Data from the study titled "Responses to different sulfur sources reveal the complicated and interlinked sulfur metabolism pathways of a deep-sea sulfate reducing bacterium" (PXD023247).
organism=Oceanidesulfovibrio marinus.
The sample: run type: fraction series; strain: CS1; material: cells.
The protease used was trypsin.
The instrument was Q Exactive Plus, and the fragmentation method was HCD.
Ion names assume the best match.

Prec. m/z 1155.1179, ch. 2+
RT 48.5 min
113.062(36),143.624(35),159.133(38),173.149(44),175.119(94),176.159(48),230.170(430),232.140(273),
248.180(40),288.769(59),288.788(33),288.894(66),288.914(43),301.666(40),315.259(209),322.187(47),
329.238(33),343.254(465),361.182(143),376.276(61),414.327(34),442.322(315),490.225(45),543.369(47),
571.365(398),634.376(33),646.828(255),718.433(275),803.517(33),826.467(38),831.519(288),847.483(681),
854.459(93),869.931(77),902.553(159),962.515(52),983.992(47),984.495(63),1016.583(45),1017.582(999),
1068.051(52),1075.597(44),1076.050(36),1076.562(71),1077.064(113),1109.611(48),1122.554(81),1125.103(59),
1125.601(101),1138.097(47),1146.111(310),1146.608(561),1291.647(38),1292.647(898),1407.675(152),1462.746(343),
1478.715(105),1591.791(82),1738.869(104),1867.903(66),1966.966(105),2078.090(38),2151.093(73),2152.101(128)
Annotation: 1017.582 b7; 1292.647 y9; 847.483 y5; 1146.608 parent-NH3++; 343.254 b1; 230.170 tag ion; 571.365 b3; 1462.746 b11; 442.322 b2; 1146.111 parent-H2O++; 831.519 b5; 718.433 b4; 232.140 y2; 646.828 y9++; 315.259 a1; 902.553 b6; 1407.675 y10; 361.182 y3; 1966.966 y15; 1478.715 y11; 1738.869 y13; 175.119 y1; 1591.791 y12; 869.931 y13++; 1867.903 y14; 984.495 y15++ isotope; 1068.051 b15++; 962.515 y6; 983.992 y15++; 543.369 a3; 490.225 y4; 1075.597 y7; 2078.090 b14; 414.327 a2; 803.517 a5
Hits:
  [TMT6plex]-IVEFLADGC[Carbamidomethyl]LDK[TMT6plex]EEGR [very strong]
Chemical formula: C95[13C]8H167N23[15N]2O32S; Error: +3.2 ppm; Intensity explained: 84%; Cleavages seen: 14 of 15; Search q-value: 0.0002; From protein: BRCT domain-containing protein (E8L03_08605, A0ABX6NEF4); Residues: 66-81; Precursor neutral mass: 2308.221 Da; Order not shown by the fragments: G8-C9